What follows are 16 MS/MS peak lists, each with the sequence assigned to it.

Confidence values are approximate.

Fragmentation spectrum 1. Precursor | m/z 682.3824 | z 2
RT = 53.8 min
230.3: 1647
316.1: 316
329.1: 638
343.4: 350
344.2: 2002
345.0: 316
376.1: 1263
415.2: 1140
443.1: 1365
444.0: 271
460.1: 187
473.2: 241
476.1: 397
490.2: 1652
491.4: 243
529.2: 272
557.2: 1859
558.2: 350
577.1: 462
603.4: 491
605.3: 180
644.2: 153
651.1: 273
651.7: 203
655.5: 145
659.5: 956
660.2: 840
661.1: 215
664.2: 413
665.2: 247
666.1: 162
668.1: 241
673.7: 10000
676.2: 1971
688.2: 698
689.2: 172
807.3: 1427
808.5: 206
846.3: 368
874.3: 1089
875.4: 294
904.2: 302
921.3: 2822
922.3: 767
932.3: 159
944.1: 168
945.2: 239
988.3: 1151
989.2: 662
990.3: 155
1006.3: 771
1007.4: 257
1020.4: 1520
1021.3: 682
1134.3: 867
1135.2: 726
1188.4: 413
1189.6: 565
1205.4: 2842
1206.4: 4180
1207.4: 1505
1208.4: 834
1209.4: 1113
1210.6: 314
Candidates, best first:
  (tmt)-NVNMWNK(tmt): 0.99
Interpreted peaks:
y1: 376.1
y2: 490.2
y3: 676.2
y4: 807.3
y5: 921.3
y6: 1020.4
b1: 344.2
b2: 443.1
b3: 557.2
b4: 688.2
b5: 874.3
b6: 988.3
y2-NH3: 473.2
a1: 316.1
a2: 415.2
a3: 529.2
a5: 846.3
b2 M+1: 444.0
y2 M+1: 491.4
b3 M+1: 558.2
b4 M+1: 689.2
y4 M+1: 808.5
b5 M+1: 875.4
y5 M+1: 922.3
b6 M+1: 989.2
y6 M+1: 1021.3

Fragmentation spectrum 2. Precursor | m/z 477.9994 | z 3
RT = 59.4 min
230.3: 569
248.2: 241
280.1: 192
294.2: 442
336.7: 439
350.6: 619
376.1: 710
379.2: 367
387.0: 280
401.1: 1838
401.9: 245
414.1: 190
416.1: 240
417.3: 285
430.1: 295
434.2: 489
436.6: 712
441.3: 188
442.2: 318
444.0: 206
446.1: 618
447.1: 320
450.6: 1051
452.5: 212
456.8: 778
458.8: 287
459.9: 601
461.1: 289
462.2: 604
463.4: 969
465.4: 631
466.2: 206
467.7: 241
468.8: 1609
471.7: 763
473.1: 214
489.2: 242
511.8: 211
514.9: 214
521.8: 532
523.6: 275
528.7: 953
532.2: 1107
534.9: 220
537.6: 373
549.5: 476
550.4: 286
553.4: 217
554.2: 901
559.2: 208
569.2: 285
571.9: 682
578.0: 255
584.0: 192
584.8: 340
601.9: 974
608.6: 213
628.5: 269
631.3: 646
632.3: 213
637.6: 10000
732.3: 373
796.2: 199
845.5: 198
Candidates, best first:
  (tmt)-K(tmt)ITVGVK(tmt): 0.95
Interpreted peaks:
y1: 376.1
y3: 532.2
y4: 631.3
y6: 845.5
b3^2: 401.1
b4^2: 450.6
b6^2: 528.7
y4 M+1: 632.3

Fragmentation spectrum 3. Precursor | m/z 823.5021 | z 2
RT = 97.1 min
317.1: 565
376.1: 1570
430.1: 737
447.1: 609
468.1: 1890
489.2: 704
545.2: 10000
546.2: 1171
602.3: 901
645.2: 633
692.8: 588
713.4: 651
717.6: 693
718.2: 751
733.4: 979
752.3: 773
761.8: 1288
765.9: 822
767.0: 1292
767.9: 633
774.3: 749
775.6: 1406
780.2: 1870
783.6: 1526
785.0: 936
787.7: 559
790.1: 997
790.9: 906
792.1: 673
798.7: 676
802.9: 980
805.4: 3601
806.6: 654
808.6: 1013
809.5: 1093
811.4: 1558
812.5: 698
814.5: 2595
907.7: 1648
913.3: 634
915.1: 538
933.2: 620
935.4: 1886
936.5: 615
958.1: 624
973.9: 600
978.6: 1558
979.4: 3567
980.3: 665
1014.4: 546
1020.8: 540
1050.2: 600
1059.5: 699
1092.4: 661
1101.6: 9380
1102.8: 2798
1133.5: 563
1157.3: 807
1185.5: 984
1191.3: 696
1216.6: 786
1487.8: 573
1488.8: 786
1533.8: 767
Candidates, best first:
  (tmt)-SIDPALSMLIK(tmt): 0.99
Interpreted peaks:
y1: 376.1
y2: 489.2
y3: 602.3
y4: 733.4
y8: 1101.6
y9: 1216.6
b1: 317.1
b2: 430.1
b3: 545.2
b5: 713.4
b7: 913.3
b9: 1157.3
prec-H2O^2: 814.5
b3 M+1: 546.2

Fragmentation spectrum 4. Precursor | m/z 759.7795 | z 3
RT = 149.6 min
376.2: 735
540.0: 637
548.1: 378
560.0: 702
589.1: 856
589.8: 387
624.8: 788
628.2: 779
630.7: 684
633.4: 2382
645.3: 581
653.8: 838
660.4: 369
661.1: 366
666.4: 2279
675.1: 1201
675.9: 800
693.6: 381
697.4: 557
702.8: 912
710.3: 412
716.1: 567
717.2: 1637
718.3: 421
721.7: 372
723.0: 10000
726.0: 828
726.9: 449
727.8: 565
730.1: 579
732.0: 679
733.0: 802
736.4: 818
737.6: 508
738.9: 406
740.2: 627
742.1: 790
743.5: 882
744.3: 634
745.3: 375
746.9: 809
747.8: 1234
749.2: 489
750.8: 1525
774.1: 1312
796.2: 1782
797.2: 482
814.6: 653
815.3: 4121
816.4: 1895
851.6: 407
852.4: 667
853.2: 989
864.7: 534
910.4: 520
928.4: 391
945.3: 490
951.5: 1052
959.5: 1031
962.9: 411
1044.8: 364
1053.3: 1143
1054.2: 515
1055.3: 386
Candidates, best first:
  (tmt)-EVGIPAPNAVATLPDNIK(tmt): 0.90
Interpreted peaks:
y1: 376.2
y5: 815.3
b12-H2O^2: 666.4
b13-H2O^2: 723.0
y5 M+1: 816.4

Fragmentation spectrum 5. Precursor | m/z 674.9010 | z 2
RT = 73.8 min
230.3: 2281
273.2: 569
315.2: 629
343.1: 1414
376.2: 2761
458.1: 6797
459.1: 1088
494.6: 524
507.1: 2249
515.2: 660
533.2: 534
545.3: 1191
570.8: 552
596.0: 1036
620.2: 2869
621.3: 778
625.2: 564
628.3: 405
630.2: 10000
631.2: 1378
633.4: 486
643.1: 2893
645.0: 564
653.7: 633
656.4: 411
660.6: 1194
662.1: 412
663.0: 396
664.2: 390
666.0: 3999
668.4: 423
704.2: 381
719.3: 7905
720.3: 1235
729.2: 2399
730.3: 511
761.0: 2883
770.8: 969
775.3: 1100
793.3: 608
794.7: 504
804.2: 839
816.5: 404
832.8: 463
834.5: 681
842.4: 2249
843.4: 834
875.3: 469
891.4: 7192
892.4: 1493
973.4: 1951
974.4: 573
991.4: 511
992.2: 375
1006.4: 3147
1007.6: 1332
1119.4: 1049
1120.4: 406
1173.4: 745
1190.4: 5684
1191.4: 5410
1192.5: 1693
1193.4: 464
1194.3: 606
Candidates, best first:
  (tmt)-LDGDVLMK(tmt): 0.99
Interpreted peaks:
y1: 376.2
y2: 507.1
y3: 620.2
y4: 719.3
y5: 834.5
y6: 891.4
y7: 1006.4
b1: 343.1
b2: 458.1
b3: 515.2
b4: 630.2
b5: 729.2
b6: 842.4
b7: 973.4
y5-H2O: 816.5
y7-H2O^2: 494.6
a1: 315.2
prec-H2O^2: 666.0
b2 M+1: 459.1
y3 M+1: 621.3
b4 M+1: 631.2
y4 M+1: 720.3
b5 M+1: 730.3
b6 M+1: 843.4
y6 M+1: 892.4
b7 M+1: 974.4
y7 M+1: 1007.6

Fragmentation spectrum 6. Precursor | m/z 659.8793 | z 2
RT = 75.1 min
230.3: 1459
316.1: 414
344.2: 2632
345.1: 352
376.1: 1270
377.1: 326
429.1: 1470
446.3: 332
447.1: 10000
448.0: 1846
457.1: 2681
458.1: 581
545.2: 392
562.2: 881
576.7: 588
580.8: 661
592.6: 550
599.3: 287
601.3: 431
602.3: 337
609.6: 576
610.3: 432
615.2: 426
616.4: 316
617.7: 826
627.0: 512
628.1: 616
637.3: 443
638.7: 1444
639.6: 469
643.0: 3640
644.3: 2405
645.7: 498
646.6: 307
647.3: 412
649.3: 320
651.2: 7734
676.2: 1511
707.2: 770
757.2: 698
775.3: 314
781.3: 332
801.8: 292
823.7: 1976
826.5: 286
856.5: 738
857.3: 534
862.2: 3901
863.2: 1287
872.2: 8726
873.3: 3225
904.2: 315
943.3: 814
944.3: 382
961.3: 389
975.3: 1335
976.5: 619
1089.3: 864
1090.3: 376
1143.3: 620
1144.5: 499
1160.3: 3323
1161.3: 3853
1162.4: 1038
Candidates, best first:
  (tmt)-NIWNDAK(tmt): 0.99
Interpreted peaks:
y1: 376.1
y2: 447.1
y3: 562.2
y4: 676.2
y5: 862.2
y6: 975.3
b1: 344.2
b2: 457.1
b3: 643.0
b4: 757.2
b5: 872.2
b6: 943.3
y3-NH3: 545.2
a1: 316.1
a3: 615.2
a2 or y2-H2O: 429.1
prec-H2O^2: 651.2
y1 M+1: 377.1
y2 M+1: 448.0
b2 M+1: 458.1
y5 M+1: 863.2
b5 M+1: 873.3
b6 M+1: 944.3
y6 M+1: 976.5

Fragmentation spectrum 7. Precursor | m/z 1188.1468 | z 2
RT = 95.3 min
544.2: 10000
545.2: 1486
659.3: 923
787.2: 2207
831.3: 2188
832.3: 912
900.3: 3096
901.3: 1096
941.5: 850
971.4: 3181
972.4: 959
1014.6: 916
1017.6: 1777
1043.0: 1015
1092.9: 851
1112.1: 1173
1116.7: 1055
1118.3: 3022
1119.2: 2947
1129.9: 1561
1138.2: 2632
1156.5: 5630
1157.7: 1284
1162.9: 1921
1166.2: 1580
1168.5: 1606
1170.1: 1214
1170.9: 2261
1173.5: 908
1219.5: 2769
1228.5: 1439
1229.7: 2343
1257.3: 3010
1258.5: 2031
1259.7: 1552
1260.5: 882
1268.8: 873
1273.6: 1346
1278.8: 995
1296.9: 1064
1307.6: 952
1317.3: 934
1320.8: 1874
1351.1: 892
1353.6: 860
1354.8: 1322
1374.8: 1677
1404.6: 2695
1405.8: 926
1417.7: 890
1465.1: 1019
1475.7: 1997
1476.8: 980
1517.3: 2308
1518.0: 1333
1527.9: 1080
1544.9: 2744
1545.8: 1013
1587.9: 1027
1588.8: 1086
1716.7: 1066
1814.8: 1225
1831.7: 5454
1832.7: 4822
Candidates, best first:
  (tmt)-DISNGALAFTPLDTADPAK(tmt): 0.99
Interpreted peaks:
y3: 544.2
y6: 831.3
y9: 1156.5
y11: 1404.6
y12: 1475.7
b6: 787.2
b7: 900.3
b8: 971.4
b10: 1219.5
b16: 1831.7
b16-NH3: 1814.8
y4 or b4: 659.3
y15 or b15: 1716.7
y6 M+1: 832.3
b7 M+1: 901.3
b8 M+1: 972.4
y12 M+1: 1476.8
b16 M+1: 1832.7

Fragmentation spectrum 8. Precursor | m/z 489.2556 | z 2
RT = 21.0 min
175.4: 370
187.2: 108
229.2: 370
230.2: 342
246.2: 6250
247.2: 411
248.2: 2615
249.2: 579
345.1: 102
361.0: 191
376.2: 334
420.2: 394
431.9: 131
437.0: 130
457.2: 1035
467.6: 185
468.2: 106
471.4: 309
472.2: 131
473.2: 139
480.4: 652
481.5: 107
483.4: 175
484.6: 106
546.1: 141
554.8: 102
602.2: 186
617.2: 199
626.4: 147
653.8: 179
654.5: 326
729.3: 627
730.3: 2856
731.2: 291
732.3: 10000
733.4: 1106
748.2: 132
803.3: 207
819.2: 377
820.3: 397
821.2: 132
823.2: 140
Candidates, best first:
  (tmt)-MANADAR: 0.98
Interpreted peaks:
y2: 246.2
b5: 732.3
b6: 803.3
prec-H2O^2: 480.4
b5 M+1: 733.4

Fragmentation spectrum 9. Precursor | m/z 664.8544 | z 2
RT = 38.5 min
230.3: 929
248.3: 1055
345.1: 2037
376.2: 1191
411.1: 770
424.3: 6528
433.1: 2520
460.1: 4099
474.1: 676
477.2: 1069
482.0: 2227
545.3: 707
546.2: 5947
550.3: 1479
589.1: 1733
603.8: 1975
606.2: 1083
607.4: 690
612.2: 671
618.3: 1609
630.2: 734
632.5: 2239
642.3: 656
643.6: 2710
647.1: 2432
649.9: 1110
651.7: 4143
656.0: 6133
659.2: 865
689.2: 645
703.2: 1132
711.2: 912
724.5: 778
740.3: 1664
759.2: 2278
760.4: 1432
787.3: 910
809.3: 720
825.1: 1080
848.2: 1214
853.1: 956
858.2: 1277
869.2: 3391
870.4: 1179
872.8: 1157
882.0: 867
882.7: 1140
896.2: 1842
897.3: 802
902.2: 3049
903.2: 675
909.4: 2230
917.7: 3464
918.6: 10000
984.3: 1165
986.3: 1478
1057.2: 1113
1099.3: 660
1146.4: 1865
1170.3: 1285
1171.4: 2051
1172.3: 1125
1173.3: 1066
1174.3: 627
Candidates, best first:
  (tmt)-DDEAVVQAPR: 0.99
Interpreted peaks:
y7: 740.3
y8: 869.2
y9: 984.3
b1: 345.1
b2: 460.1
b3: 589.1
b5: 759.2
b6: 858.2
b7: 986.3
b4-H2O: 642.3
prec-H2O^2: 656.0
b5 M+1: 760.4
y8 M+1: 870.4

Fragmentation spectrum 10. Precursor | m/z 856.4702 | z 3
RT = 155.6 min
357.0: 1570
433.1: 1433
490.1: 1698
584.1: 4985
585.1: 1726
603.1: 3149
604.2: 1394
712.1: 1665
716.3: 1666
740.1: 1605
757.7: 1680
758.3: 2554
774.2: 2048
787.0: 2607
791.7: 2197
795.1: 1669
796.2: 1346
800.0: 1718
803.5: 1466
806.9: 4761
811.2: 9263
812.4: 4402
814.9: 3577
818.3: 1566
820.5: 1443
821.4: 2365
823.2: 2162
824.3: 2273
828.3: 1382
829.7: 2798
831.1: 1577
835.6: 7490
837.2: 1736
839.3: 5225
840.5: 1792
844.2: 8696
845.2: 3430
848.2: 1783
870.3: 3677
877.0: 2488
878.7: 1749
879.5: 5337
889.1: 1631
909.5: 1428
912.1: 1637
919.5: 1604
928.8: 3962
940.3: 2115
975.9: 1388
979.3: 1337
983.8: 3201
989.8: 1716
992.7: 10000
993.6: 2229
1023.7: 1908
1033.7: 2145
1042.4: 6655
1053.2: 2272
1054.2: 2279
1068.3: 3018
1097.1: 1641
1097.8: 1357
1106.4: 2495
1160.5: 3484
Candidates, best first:
  (ac)-SQVQVQVQNPSAALSGSQILNK(tmt): 0.95
Interpreted peaks:
y2: 490.1
y3: 603.1
y4: 716.3
y5: 844.2
y13^2: 757.7
y14^2: 814.9
y15^2: 879.5
y16^2: 928.8
y17^2: 992.7
y18^2: 1042.4
y19^2: 1106.4
b3: 357.0
b5: 584.1
b6: 712.1
b7: 811.2
b9: 1053.2
b5 M+1: 585.1
y3 M+1: 604.2
y5 M+1: 845.2

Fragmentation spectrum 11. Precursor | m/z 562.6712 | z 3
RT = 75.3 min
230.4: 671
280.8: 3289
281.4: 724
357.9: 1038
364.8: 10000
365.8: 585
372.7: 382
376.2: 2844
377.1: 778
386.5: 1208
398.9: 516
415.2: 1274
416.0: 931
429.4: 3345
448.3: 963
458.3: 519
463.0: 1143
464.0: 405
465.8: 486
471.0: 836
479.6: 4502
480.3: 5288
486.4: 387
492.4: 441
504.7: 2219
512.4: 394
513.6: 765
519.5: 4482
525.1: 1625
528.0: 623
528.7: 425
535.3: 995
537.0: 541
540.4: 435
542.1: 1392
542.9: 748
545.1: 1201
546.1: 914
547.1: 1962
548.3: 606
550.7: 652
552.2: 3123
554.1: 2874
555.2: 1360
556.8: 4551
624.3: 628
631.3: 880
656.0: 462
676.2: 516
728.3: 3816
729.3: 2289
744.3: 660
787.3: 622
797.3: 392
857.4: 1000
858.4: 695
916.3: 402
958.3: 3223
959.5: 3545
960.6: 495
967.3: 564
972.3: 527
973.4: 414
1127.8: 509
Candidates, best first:
  (tmt)-AAVSWLTPAPSK(tmt): 0.99
Interpreted peaks:
y1: 376.2
y3^2: 280.8
y4: 631.3
y5: 728.3
y5^2: 364.8
y6^2: 415.2
b5: 744.3
b6: 857.4
b6^2: 429.4
b7: 958.3
b7^2: 479.6
b11^2: 656.0
b8-H2O^2: 519.5
prec-H2O^3: 556.8
y1 M+1: 377.1
y5 M+1: 729.3
b6 M+1: 858.4

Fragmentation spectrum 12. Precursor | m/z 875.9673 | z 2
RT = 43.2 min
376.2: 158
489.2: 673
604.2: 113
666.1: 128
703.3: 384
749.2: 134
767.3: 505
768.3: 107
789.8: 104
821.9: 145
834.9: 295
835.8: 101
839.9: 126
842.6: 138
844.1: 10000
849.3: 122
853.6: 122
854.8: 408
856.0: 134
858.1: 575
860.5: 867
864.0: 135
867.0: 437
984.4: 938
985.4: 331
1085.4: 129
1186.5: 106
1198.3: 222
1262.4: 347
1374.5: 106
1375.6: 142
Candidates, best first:
  (tmt)-M(ox)TSTTPPGEDIK(tmt): 0.99
Interpreted peaks:
y2: 489.2
y3: 604.2
y7: 984.4
b5: 767.3
b10: 1262.4
b5-H2O: 749.2
prec-H2O^2: 867.0
b5 M+1: 768.3
y7 M+1: 985.4

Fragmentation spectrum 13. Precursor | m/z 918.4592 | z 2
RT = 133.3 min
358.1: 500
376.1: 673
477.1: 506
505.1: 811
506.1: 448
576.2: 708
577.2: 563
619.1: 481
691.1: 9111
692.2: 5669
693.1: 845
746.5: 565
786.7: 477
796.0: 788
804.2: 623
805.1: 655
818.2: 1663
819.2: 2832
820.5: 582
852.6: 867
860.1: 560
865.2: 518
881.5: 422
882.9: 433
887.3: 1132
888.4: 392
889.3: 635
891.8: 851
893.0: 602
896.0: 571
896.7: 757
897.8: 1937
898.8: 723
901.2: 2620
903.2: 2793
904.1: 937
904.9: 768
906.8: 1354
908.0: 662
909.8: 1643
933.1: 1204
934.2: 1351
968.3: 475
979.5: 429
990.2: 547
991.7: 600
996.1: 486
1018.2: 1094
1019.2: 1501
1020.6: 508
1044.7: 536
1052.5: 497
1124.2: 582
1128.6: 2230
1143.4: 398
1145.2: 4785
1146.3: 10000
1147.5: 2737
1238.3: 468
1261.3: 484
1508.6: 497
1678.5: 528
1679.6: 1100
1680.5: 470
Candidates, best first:
  (tmt)-AGFADPDDFTLGAGPR: 0.90
Interpreted peaks:
y8: 818.2
y9: 933.1
y11: 1145.2
b2: 358.1
b3: 505.1
b4: 576.2
b5: 691.1
b7: 903.2
b8: 1018.2
a3: 477.1
b7 M+1: 904.1

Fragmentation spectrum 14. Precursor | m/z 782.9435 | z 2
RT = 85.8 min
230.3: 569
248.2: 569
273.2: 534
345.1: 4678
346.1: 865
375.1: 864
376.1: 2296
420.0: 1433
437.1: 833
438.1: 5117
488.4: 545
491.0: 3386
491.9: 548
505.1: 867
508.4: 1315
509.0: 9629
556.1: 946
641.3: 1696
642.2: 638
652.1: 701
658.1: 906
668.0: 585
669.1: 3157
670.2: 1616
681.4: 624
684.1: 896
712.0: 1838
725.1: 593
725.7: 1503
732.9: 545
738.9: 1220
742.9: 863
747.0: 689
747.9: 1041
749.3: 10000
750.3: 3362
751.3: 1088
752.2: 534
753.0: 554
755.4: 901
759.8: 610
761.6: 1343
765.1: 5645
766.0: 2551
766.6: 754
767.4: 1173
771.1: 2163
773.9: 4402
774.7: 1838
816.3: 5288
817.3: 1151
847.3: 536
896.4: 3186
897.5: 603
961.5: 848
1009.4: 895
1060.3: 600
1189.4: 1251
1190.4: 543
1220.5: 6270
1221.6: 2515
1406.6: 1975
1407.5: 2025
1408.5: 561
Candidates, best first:
  (tmt)-DPNLFPFEK(tmt): 0.99
Interpreted peaks:
y1: 376.1
y4: 749.3
y4^2: 375.1
y5: 896.4
y6: 1009.4
y8: 1220.5
b1: 345.1
b3: 556.1
b5: 816.3
b7: 1060.3
b8: 1189.4
a4: 641.3
y2 or y6^2: 505.1
prec-H2O^2: 773.9
y4 M+1: 750.3
b5 M+1: 817.3
y5 M+1: 897.5
b8 M+1: 1190.4
y8 M+1: 1221.6

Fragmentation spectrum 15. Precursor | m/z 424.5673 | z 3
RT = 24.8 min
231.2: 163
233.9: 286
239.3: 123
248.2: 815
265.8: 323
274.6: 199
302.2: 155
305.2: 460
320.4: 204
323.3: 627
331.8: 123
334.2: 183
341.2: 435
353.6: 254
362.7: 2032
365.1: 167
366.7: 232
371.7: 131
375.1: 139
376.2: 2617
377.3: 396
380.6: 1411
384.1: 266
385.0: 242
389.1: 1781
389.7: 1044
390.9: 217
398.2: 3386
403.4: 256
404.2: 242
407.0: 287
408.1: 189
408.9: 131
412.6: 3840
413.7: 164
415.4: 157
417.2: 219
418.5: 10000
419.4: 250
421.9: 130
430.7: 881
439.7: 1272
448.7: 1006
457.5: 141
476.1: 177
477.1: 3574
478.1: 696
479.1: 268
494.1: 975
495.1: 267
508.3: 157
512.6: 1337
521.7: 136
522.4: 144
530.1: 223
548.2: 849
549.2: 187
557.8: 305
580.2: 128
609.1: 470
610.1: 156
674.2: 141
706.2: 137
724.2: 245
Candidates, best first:
  (tmt)-SYEDATK(tmt): 0.99
Interpreted peaks:
y1: 376.2
y2: 477.1
y3: 548.2
b3: 609.1
b4: 724.2
b4^2: 362.7
b5^2: 398.2
b6^2: 448.7
b5-H2O^2: 389.1
b6-H2O^2: 439.7
prec-H2O^3: 418.5
y1 M+1: 377.3
y3 M+1: 549.2
b3 M+1: 610.1

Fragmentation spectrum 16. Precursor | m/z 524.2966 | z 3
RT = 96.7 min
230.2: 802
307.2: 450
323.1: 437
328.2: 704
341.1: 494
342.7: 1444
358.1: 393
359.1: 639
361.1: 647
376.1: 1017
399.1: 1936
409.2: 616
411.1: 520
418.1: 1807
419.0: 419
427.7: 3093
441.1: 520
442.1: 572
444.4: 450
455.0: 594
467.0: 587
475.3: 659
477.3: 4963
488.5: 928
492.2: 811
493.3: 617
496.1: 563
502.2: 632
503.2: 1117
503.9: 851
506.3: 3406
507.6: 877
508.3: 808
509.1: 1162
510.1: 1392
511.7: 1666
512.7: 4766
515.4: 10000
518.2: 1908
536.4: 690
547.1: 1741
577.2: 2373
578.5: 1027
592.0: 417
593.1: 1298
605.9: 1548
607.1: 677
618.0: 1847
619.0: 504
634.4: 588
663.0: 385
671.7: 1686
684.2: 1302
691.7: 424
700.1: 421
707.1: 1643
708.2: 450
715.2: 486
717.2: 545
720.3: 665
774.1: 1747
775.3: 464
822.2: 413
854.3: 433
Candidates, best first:
  (tmt)-AALQALGVAEGGER: 0.90
Interpreted peaks:
y3: 361.1
y4: 418.1
y5: 547.1
y6: 618.0
y7: 717.2
y7^2: 359.1
y8: 774.1
b5: 684.2
b7: 854.3
b7^2: 427.7
b8^2: 477.3
b9^2: 512.7
b10^2: 577.2
b11^2: 605.9
prec-H2O^3: 518.2
y4 M+1: 419.0
y6 M+1: 619.0
y8 M+1: 775.3

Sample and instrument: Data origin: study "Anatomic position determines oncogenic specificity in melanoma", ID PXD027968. Source species: Homo sapiens. Experimental condition: strain: WM3918; material: melanoma cells; genotype: CRKL overexpression; extract: anti-V5 immunoprecipitation; multiplexed groups: V5-tagged CRKL bait (6 replicates) and untagged CRKL control (5 replicates). Protease for the digest: trypsin. The instrument was Orbitrap Fusion Lumos, and the fragmentation method was CID. Fragment masses are of low resolution, good to about 0.5 m/z.